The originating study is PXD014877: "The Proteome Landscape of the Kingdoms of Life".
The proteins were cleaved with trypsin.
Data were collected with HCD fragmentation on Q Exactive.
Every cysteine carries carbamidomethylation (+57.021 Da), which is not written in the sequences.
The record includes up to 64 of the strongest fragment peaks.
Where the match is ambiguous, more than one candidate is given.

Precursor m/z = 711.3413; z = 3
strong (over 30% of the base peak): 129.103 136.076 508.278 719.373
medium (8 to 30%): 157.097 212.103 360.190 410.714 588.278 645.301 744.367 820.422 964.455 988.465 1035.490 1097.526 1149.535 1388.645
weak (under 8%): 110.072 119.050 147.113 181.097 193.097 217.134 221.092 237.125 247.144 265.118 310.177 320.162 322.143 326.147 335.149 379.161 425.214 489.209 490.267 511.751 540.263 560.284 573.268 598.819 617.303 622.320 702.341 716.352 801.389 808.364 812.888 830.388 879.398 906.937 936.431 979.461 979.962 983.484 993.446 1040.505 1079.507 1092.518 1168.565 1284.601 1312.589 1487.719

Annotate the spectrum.
m/z 147.11: y1
m/z 310.18: y2
m/z 508.28: y4
m/z 622.32: y5
m/z 719.37: y6
m/z 360.19: y6++
m/z 820.42: y7
m/z 410.71: y7++
m/z 983.48: y8
m/z 1040.51: y9
m/z 1097.53: y10
m/z 1168.57: y11
m/z 1388.65: y13
m/z 1487.72: y14
m/z 906.94: y17++
m/z 988.47: y18++
m/z 157.10: b2
m/z 320.16: b3
m/z 645.30: b6
m/z 744.37: b7
m/z 801.39: b8
m/z 964.46: b9
m/z 1035.49: b10
m/z 1092.52: b11
m/z 1149.54: b12
m/z 1312.59: b13
m/z 490.27: y4-H2O
m/z 702.34: y6-NH3
m/z 511.75: y9-H2O++
m/z 1079.51: y10-H2O
m/z 540.26: y10-H2O++
m/z 979.46: y18-H2O++
m/z 129.10: a2
m/z 617.30: a6
m/z 1284.60: a13
m/z 193.10: int(GY-CO)
m/z 212.10: int(PN)
m/z 221.09: int(GY)
m/z 237.13: int(YT-CO)
m/z 265.12: int(YT)
m/z 322.14: int(GYT)
m/z 326.15: int(STH)
m/z 379.16: int(GGYT)
m/z 425.21: int(STHV)
m/z 489.21: int(YSTH)
m/z 573.27: int(PNPTY)
m/z 110.07: Imm-H
m/z 136.08: Imm-Y
m/z 979.96: y18-H2O++ M+1

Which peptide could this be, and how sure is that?
* GVYSTHVGYAGGYTPNPTYK: confident